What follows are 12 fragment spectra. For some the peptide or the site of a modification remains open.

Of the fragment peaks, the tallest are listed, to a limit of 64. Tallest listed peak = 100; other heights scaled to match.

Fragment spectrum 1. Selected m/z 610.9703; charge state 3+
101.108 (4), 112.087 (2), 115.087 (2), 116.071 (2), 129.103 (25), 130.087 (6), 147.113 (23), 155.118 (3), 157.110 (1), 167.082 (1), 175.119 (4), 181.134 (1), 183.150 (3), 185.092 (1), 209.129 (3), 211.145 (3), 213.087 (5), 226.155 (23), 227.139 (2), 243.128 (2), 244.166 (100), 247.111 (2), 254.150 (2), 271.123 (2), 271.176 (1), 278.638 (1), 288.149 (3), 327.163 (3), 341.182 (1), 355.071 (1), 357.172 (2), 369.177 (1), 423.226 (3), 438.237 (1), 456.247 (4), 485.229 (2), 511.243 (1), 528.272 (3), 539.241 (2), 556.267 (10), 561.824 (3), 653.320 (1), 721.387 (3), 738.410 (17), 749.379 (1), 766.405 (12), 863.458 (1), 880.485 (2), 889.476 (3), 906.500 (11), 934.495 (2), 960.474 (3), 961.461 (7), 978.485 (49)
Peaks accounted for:
147.113: y1 +K
129.103: y1-H2O
130.087: y1-NH3
254.150: b3-H3PO4
341.182: b4-H3PO4
101.108: imm K
112.087: imm R-NH3
Peptide candidates:
1) S[Phospho]IASVSTATSPRPYVSK: very low, 30%
2) SIASVSTATS[Phospho]PRPYVSK: very low, 10%
3) SIAS[Phospho]VSTATSPRPYVSK: very low, 10%

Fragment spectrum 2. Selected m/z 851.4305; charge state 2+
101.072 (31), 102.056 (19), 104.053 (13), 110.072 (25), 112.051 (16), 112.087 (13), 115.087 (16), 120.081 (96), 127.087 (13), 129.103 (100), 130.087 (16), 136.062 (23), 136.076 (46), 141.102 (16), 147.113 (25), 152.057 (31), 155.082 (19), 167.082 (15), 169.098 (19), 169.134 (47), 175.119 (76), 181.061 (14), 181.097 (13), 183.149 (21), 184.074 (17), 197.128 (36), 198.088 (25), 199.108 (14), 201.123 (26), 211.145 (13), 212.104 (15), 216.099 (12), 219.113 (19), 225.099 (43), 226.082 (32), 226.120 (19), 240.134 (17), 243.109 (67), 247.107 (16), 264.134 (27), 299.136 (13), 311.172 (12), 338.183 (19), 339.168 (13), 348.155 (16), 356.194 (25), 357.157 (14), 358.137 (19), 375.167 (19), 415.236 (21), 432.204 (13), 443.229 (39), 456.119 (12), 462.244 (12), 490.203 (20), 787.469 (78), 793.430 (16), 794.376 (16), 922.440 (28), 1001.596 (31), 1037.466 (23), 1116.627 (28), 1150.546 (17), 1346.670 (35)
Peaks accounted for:
175.119: y1 +R
787.469: y7
1001.596: y9 +TL
1116.627: y10 +D
375.167: b3-H3PO4
456.119: b3-NH3
101.072: a1
264.134: a2
112.087: imm R-NH3
136.076: imm Y
Peptide candidates:
1) QYT[Phospho]LDTLPTLSTIR: medium, 75%
2) QY[Phospho]TLDTLPTLSTIR: very low, 10%

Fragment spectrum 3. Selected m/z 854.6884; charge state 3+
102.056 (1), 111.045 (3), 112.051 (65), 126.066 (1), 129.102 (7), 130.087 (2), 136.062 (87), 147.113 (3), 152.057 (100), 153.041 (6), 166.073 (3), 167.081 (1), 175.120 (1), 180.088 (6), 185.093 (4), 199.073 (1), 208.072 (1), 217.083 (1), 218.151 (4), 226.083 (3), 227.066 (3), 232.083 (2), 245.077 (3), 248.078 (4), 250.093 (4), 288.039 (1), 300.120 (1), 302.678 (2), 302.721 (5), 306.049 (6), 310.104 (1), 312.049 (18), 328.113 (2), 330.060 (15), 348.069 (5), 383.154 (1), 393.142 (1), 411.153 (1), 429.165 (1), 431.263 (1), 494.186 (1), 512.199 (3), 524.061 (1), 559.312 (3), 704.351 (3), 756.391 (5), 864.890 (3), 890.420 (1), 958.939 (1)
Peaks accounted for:
147.113: y1 +K
218.151: y2 +A
431.263: y4 +NV
704.351: y7 +ASD
890.420: y9 +AD
245.077: b2 +ED
129.102: y1-H2O
130.087: y1-NH3
864.890: y17-H3PO4++
958.939: y19-H3PO4++
227.066: b2-H2O
328.113: b3-H2O
429.165: b4-H2O
102.056: a1
217.083: a2
Peptide candidates:
1) EDTTTSTPNRESS[Phospho]ADADASDNVAK: low, 40%
2) EDTTTSTPNRES[Phospho]SADADASDNVAK: very low, 35%
3) EDTTTST[Phospho]PNRESSADADASDNVAK: very low, 10%
4) EDTTTS[Phospho]TPNRESSADADASDNVAK: very low, 5%

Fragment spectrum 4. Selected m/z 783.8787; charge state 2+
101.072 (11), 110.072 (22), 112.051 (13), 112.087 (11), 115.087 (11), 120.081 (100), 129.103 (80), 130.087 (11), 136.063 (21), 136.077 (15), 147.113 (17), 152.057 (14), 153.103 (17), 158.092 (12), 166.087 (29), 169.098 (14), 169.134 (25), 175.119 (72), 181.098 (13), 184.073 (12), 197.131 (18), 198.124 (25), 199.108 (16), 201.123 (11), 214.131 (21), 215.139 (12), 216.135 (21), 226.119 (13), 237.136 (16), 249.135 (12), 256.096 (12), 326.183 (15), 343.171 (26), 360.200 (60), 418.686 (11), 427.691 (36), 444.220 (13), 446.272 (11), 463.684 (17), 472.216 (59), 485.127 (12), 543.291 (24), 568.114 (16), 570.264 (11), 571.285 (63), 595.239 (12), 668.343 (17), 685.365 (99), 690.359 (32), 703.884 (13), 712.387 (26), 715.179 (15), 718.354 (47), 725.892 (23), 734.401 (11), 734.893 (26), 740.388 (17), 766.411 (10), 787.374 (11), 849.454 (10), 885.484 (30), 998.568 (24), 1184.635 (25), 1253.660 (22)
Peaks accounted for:
175.119: y1 +R
360.200: y3 +NA
685.365: y6 +PLD
885.484: y8 +TV
998.568: y9 +L
1184.635: y11 +GE
216.135: b2 +KS
158.092: y1-NH3
343.171: y3-NH3
571.285: y5-NH3
668.343: y6-NH3
1253.660: y12-H3PO4
198.124: b2-H2O
199.108: b2-NH3
734.893: precursor-H3PO4++
112.087: imm R-NH3
Peptide candidates:
1) KSS[Phospho]GELTVPLDNAR: high, 98%
Precursor mass error: -1.4 ppm
Bond coverage: 7 of 13

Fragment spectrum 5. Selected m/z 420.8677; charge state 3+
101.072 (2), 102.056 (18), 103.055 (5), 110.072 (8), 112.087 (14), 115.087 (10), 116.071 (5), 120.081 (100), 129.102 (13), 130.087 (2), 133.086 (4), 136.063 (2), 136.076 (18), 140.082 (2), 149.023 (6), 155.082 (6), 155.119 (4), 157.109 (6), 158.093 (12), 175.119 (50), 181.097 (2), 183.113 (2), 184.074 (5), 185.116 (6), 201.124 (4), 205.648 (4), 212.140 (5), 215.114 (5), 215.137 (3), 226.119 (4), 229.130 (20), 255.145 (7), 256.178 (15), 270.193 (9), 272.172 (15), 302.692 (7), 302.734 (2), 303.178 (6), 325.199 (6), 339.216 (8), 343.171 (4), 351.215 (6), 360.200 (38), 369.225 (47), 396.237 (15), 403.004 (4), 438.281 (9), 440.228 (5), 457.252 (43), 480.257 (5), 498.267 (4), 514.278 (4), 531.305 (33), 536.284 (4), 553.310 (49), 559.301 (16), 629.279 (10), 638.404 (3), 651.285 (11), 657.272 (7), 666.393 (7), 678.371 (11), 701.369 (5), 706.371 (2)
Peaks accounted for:
175.119: y1 +R
303.178: y3 +AG
360.200: y4 +G
457.252: y5 +P
229.130: y5++
270.193: b2 +RL
657.272: b5 +S[Phospho]GY
157.109: y1-H2O
158.093: y1-NH3
215.114: y2-NH3
343.171: y4-NH3
440.228: y5-NH3
339.216: b3-H3PO4
396.237: b4-H3PO4
559.301: b5-H3PO4
706.371: b6-H3PO4
629.279: a5
155.082: internal PG
226.119: internal PGA
112.087: imm R-NH3
120.081: imm F
136.076: imm Y
Peptide candidates:
1) RLS[Phospho]GYFPGAGR: high, 99%
Precursor mass error: +0.0 ppm
Bond coverage: 6 of 10

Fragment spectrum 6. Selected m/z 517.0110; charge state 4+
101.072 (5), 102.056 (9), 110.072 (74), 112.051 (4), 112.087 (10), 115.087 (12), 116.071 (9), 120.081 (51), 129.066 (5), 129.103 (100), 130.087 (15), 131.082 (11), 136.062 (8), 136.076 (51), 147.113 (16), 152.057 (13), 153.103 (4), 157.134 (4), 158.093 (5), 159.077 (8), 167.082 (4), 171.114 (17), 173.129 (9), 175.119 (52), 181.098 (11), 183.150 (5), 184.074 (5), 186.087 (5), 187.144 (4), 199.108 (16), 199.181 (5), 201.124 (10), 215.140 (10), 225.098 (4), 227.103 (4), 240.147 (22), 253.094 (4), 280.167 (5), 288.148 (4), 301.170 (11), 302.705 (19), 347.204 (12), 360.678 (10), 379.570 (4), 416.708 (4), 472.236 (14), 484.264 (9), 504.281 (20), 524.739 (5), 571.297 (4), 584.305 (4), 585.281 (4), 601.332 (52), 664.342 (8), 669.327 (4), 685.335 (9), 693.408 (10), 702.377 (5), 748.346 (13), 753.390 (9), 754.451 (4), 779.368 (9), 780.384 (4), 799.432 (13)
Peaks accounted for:
175.119: y1 +R
347.204: y3 +TA
484.264: y4 +H
571.297: y5 +S
685.335: y6 +N
416.708: y7++ +F
524.739: y9++ +TD
158.093: y1-NH3
693.408: b6-H3PO4
102.056: imm E
110.072: imm H
112.087: imm R-NH3
120.081: imm F
Peptide candidates:
1) KRPS[Phospho]LEIITDFNSHTAR: fairly high, 90%
2) KRPSLEIIT[Phospho]DFNSHTAR: very low, 10%
Precursor mass error: -0.2 ppm
Bond coverage: 7 of 16

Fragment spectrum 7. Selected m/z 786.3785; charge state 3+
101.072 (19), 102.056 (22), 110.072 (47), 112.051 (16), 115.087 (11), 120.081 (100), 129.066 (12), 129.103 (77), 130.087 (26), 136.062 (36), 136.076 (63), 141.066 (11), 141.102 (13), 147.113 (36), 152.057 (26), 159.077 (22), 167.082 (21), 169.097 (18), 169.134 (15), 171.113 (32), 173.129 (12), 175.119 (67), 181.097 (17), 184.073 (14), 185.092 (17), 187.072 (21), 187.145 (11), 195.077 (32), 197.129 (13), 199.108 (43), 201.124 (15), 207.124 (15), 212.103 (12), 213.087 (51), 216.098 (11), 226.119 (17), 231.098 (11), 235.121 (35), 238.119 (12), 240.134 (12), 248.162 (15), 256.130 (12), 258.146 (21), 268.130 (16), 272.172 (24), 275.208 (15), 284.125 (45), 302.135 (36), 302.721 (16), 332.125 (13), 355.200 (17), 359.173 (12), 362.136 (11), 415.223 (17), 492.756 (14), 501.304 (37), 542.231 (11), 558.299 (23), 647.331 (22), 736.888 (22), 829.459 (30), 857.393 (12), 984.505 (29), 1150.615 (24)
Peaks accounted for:
147.113: y1 +K
248.162: y2 +T
1150.615: y10
199.108: b2 +TP
129.103: y1-H2O
130.087: y1-NH3
181.097: b2-H2O
268.130: b3-H2O
857.393: b15-H2O++
171.113: a2
258.146: a3
101.072: imm Q
102.056: imm E
110.072: imm H
136.076: imm Y
Peptide candidates:
1) TPSY[Phospho]TITEPHPTVVQNTYTK: very low, 20%
2) TPS[Phospho]YTITEPHPTVVQNTYTK: very low, 10%
3) TPSYT[Phospho]ITEPHPTVVQNTYTK: very low, 10%
4) TPSYTIT[Phospho]EPHPTVVQNTYTK: very low, 10%

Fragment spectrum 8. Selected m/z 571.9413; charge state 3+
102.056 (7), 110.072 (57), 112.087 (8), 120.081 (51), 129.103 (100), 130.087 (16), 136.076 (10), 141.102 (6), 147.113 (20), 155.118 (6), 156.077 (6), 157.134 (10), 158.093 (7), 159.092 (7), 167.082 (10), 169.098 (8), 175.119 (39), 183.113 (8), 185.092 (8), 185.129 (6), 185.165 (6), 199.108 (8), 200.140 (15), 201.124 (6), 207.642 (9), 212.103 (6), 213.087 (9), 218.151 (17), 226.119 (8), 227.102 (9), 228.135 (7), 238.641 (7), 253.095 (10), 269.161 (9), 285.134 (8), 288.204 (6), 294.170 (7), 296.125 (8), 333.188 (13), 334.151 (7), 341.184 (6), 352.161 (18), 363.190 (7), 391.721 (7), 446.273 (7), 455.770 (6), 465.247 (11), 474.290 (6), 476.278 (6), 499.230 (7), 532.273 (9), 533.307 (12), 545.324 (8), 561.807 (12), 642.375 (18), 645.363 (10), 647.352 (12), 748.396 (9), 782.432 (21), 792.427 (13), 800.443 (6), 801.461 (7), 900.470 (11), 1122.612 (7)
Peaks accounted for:
175.119: y1 +R
333.188: y3 +AS
446.273: y4 +I
533.307: y5 +S
647.352: y6 +N
748.396: y7 +T
294.170: b2 +RH
158.093: y1-NH3
363.190: b3-H3PO4
476.278: b4-H3PO4
238.641: b4-H3PO4++
110.072: imm H
112.087: imm R-NH3
120.081: imm F
Peptide candidates:
1) RHS[Phospho]LASSFTNSIASR: fairly high, 90%
Precursor mass error: +1.5 ppm
Bond coverage: 7 of 14

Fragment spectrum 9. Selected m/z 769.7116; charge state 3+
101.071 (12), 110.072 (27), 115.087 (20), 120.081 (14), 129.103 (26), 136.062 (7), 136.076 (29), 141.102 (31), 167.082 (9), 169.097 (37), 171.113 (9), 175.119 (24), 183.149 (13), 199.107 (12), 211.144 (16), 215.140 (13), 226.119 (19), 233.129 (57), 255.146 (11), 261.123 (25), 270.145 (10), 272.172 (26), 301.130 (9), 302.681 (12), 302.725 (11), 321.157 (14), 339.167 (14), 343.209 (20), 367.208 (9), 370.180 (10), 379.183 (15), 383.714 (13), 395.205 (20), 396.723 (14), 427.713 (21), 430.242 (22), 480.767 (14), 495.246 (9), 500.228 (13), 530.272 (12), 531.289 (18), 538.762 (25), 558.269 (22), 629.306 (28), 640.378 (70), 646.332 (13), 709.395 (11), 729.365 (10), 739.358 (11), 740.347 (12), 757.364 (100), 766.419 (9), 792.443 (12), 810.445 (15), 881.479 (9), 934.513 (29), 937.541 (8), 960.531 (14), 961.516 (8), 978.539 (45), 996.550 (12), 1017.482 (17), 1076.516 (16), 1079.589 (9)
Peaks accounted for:
175.119: y1 +R
272.172: y2 +P
343.209: y3 +A
430.242: y4 +S
640.378: y6 +PL
1076.516: y10
538.762: y10++
395.205: b4
558.269: b5 +Y
629.306: b6 +A
757.364: b7 +Q
379.183: b7++
427.713: b8++ +P
1017.482: b9 +Y
255.146: y2-NH3
709.395: y7-H3PO4
810.445: y8-H3PO4
881.479: y9-H3PO4
978.539: y10-H3PO4
1079.589: y11-H3PO4
739.358: b7-H2O
370.180: b7-H2O++
367.208: a4
530.272: a5
729.365: a7
141.102: internal PA-CO
169.097: internal PA
171.113: internal TP-CO
183.149: internal PL-CO
199.107: internal TP
211.144: internal PL
215.140: internal LT
226.119: internal QP
233.129: internal PY-CO
261.123: internal PY
270.145: internal TPA
301.130: internal HY
500.228: internal HYAQ
101.071: imm Q
110.072: imm H
136.076: imm Y
Peptide candidates:
1) TGVHYAQPYLTPATS[Phospho]PLSAPR: fairly high, 95%
Precursor mass error: +1.4 ppm
Bond coverage: 12 of 20

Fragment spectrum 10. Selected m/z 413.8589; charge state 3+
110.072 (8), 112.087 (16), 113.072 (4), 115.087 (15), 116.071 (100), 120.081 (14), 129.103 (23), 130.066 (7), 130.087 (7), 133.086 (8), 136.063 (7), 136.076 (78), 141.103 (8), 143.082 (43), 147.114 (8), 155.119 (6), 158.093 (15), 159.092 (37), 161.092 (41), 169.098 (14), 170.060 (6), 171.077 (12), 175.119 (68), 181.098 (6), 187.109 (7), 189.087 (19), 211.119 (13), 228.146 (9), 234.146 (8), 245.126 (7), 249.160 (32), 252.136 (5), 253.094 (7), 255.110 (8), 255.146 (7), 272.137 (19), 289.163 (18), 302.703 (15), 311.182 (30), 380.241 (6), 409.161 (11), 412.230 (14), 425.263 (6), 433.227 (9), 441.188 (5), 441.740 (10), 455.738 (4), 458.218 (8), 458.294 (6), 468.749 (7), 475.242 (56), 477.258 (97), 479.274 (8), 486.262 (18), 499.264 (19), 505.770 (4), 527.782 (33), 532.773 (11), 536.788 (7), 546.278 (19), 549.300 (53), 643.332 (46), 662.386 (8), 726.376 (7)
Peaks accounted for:
175.119: y1 +R
289.163: y2 +N
475.242: y3 +W
546.278: y4 +A
643.332: y5 +P
189.087: b2 +ST
158.093: y1-NH3
272.137: y2-NH3
458.218: y3-NH3
726.376: y6-H3PO4
441.740: y7-H3PO4++
477.258: y8-H3PO4++
527.782: y9-H3PO4++
171.077: b2-H2O
499.264: b5-H3PO4
161.092: a2
141.103: internal PA-CO
169.098: internal PA
228.146: internal AR
409.161: internal ART[Phospho]
112.087: imm R-NH3
159.092: imm W
Peptide candidates:
1) START[Phospho]PAWNR: high, 98%
Precursor mass error: -0.7 ppm
Bond coverage: 6 of 9

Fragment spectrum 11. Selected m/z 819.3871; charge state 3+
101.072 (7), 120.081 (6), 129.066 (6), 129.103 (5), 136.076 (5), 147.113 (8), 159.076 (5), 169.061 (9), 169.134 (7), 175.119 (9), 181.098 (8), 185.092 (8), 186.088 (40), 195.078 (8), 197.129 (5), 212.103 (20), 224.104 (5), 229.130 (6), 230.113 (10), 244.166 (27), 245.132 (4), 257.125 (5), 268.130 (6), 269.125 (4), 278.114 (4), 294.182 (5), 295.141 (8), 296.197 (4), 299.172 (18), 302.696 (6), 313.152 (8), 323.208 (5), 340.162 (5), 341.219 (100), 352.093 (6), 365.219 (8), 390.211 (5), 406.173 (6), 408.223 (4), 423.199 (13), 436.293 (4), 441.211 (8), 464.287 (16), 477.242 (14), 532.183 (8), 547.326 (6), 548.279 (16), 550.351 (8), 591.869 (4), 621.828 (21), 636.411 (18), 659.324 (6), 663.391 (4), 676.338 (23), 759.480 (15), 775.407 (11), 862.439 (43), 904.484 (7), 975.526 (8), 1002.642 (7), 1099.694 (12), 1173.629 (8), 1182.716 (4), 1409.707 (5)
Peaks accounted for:
175.119: y1 +R
390.211: y3 +TN
477.242: y4 +S
548.279: y5 +A
676.338: y6 +Q
775.407: y7 +V
862.439: y8 +S
975.526: y9 +I
1173.629: y11 +PT
186.088: b2 +GQ
299.172: b3 +L
659.324: b7
621.828: y12-H3PO4++
169.061: b2-NH3
212.103: internal ASA-H2O
230.113: internal ASA
352.093: internal PSS[Phospho]
101.072: imm Q
Peptide candidates:
1) GQLMASAATTPSS[Phospho]PTISVQASTNR: medium, 80%
2) GQLMASAATT[Phospho]PSSPTISVQASTNR: very low, 10%

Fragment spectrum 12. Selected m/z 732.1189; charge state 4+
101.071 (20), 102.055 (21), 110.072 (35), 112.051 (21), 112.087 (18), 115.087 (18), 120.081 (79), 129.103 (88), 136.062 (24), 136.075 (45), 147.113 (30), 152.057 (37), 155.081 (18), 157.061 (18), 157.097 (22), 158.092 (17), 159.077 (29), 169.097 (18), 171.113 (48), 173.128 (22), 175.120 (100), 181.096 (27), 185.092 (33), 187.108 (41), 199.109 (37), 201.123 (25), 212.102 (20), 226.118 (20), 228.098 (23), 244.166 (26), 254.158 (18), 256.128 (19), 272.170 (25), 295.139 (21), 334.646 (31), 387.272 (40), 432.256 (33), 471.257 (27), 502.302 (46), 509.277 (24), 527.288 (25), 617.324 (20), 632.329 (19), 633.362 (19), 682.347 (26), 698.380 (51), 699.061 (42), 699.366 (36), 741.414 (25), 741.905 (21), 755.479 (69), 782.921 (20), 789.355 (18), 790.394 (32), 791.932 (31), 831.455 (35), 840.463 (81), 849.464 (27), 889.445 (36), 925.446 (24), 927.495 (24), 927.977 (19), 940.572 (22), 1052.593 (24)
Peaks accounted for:
175.120: y1 +R
432.256: y4 +SGL
755.479: y7 +PLL
790.394: y14++
889.445: y16++ +PT
171.113: b2 +LG
158.092: y1-NH3
633.362: y12-H3PO4++
741.414: y14-H3PO4++
791.932: y15-H3PO4++
840.463: y16-H3PO4++
927.495: y18-H3PO4++
527.288: b6-H2O
244.166: a3
102.055: imm E
112.087: imm R-NH3
Peptide candidates:
1) LGTTTAISSAASSPTSETRPSS[Phospho]PLLSGLR: low, 60%
2) LGTTTAISSAASSPTSETRPS[Phospho]SPLLSGLR: very low, 15%
3) LGTTTAISSAASSPTSET[Phospho]RPSSPLLSGLR: very low, 10%

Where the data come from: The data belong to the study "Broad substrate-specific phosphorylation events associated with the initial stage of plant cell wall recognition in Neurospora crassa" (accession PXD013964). Material from Neurospora crassa was analysed. Proteins were subjected to digestion with trypsin. Instrument = Q Exactive.